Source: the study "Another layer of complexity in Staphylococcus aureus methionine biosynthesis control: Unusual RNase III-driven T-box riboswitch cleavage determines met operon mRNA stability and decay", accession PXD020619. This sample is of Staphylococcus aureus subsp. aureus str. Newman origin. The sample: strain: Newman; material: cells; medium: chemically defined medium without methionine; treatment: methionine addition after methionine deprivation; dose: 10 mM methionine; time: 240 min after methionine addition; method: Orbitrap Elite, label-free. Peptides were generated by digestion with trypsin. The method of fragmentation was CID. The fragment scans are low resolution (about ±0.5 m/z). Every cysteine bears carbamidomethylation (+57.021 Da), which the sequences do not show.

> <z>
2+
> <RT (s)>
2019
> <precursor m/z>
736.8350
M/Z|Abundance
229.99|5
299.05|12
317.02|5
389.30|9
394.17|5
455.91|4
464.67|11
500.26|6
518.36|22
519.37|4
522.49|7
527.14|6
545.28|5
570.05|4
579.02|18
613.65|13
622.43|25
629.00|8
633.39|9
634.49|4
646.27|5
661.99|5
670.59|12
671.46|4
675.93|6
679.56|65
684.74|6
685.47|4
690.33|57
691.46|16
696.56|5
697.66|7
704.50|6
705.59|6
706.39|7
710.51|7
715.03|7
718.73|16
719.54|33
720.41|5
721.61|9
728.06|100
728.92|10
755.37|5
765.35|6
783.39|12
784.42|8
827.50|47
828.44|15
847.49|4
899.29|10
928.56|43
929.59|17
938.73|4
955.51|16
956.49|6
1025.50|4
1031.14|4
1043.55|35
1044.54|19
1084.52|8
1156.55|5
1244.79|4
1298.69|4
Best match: DNSLDTHGDETLR [medium] / DNSLDTHGDETIR [very low]
Fragment annotation, taking the likeliest candidate: 389.30 [y3], 518.36 [y4], 633.39 [y5], 690.33 [y6], 827.50 [y7], 928.56 [y8], 464.67 [y8++], 1043.55 [y9], 522.49 [y9++], 1156.55 [y10], 579.02 [y10++], 622.43 [y11++], 679.56 [y12++], 229.99 [b2], 545.28 [b5], 646.27 [b6], 783.39 [b7], 955.51 [b9], 1084.52 [b10], 1298.69 [b12], 500.26 [y4-H2O], 1025.50 [y9-H2O], 670.59 [y12-H2O++], 299.05 [b3-H2O], 765.35 [b7-H2O], 755.37 [a7], 728.06 [precursor-H2O++], 519.37 [y4 isotope], 634.49 [y5 isotope], 691.46 [y6 isotope], 784.42 [b7 isotope], 828.44 [y7 isotope], 929.59 [y8 isotope], 956.49 [b9 isotope], 1044.54 [y9 isotope]